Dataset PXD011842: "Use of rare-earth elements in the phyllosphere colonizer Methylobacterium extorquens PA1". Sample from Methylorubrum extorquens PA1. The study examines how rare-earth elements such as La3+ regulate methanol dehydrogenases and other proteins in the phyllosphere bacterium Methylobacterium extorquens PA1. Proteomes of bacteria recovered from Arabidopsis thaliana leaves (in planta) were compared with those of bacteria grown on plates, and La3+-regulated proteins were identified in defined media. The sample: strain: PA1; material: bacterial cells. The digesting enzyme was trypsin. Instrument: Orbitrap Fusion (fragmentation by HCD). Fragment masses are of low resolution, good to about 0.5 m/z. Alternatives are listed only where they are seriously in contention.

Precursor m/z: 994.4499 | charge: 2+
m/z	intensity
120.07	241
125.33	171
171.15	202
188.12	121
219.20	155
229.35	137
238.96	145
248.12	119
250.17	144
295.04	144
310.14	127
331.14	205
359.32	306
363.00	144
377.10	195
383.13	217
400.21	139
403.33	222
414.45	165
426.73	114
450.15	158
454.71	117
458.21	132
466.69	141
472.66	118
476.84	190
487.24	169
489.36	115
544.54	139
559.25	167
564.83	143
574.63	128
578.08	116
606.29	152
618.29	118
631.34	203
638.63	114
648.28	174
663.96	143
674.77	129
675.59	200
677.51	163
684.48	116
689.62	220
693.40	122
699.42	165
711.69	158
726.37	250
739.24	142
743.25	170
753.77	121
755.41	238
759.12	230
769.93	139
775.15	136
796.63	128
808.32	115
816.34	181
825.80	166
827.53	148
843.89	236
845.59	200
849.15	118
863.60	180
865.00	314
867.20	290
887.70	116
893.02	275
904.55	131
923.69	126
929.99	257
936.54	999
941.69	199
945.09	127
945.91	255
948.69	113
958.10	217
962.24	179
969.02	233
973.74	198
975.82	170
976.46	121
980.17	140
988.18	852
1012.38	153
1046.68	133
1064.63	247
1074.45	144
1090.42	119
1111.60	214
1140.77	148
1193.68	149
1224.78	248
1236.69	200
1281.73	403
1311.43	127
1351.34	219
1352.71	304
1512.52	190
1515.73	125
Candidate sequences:
1. AGTFVC[Carbamidomethyl]AGC[Carbamidomethyl]GAPLFESDTK (99%)
PTMs: carbamidomethylation on C6 and carbamidomethylation on C9
Monoisotopic mass: 1986.8815 Da
Precursor error: +1.9 ppm
Intensity explained: 18%
Cleavages seen: 8 of 18
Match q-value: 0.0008
From protein: peptide-methionine (R)-S-oxide reductase (Mchl_0833, B7L0M8)
Location: 50-68
Observed mass: 1986.885 Da
Stretches of unproven order: A1-C6, G10-A11, P12-L13, F14-E15, S16-D17, T18-K19
Ion assignments: 120.07 = immonium F | 248.12 = y2 | 359.32 = b4-18 | 450.15 = y4 | 618.29 = b6-18 | 726.37 = y6 | 936.54 = y8 | 1064.63 = y10 | 1224.78 = y11 | 1281.73 = y12 | 1352.71 = y13